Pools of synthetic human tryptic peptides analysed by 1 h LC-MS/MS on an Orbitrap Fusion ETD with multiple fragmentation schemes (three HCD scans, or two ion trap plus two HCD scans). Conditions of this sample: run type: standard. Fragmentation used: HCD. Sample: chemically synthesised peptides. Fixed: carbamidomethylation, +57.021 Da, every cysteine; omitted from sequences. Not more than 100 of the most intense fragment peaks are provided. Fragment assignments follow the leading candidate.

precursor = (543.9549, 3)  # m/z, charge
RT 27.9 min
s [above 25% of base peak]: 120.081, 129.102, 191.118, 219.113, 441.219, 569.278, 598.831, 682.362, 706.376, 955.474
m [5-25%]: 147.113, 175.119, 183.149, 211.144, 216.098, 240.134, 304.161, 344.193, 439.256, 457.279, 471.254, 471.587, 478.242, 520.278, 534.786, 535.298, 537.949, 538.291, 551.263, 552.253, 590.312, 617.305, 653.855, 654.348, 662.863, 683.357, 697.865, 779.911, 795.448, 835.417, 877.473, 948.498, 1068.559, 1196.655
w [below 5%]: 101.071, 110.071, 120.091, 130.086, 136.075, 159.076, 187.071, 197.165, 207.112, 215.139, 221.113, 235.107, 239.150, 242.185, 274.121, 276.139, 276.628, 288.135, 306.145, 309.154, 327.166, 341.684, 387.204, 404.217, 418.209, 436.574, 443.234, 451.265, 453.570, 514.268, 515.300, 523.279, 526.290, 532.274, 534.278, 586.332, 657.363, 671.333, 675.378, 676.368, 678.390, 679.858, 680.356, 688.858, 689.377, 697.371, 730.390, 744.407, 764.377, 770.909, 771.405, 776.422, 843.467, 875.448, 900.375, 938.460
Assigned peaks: Imm-Q (101.071), Imm-H (110.071), Imm-F (120.081), y1+ (175.119), a2+ (191.118), internal-FS-CO (207.112), internal-SQ (216.098), b2+ (219.113), y3++ (221.113), internal-FS (235.107), internal-KI (242.185), internal-IC (274.121), y4-H2O++ (276.139), y4-NH3++ (276.628), b3-H2O+ (288.135), y2+ (304.161), b3+ (306.145), y5++ (341.684), internal-SQK (344.193), internal-ICL (387.204), b7++ (418.209), y3+ (441.219), internal-SQKI (457.279), y11+++ (471.254), y11+++ isotope (471.587), y7++ (478.242), internal-KICL (515.300), y12+++ (520.278), y8++ (534.786), parent-H2O+++ (537.949), y4-H2O+ (551.263), y4-NH3+ (552.253), y4+ (569.278), y9-NH3++ (590.312), y9++ (598.831), y10-H2O++ (653.855), y10-NH3++ (654.348), y10++ (662.863), b6+ (675.378), y5+ (682.362), y11-H2O++ (697.371), y11-NH3++ (697.865), y11++ (706.376), y12-H2O++ (770.909), y12-H2O++ isotope (771.405), y12++ (779.911), y6+ (795.448), b7+ (835.417), b8+ (948.498), y7+ (955.474), y8+ (1068.559), y9+ (1196.655)
Call: AFSQKICLIQHER (very high, 99%)
Calculated mass: 1628.8457 Da | Share of listed intensity explained: 79% | Observed mass: 1628.843 Da | Order taken from the database: none